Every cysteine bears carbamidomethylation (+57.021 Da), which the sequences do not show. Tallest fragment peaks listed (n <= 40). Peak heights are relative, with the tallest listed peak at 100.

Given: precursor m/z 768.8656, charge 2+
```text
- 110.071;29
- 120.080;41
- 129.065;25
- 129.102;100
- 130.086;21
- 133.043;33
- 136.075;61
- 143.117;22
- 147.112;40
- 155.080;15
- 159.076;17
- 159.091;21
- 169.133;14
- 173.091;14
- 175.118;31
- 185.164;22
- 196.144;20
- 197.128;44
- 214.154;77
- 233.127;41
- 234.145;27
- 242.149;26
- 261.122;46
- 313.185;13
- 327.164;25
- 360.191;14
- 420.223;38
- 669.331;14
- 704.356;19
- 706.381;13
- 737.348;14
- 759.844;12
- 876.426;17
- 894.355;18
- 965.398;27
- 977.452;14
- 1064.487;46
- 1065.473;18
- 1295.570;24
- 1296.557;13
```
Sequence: QIACSTGDNGIWSK (strong)
Modified residues: only the fixed ones
Chemical formula: C64H101N19O23S
Precursor mass error: +8.3 ppm
Bond coverage: 8 of 13
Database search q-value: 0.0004
Protein's organism: Phaeodactylum tricornutum
Observed mass: 1535.717 Da
Order not fixed by the main ion series: Q1-I2, G7-I11
Peak identities: 129.102 y1-H2O | 130.086 y1-NH3 | 133.043 imm. C(cam) | 147.112 y1 | 159.091 imm. W | 214.154 a2 | 234.145 y2 | 242.149 b2 | 313.185 b3 | 420.223 y3 | 759.844 parent-H2O++ | 876.426 y8 | 977.452 y9 | 1064.487 y10 | 1295.570 y12

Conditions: Organism: Phaeodactylum tricornutum. Digestion of the proteins employed trypsin. Run on Q Exactive Plus.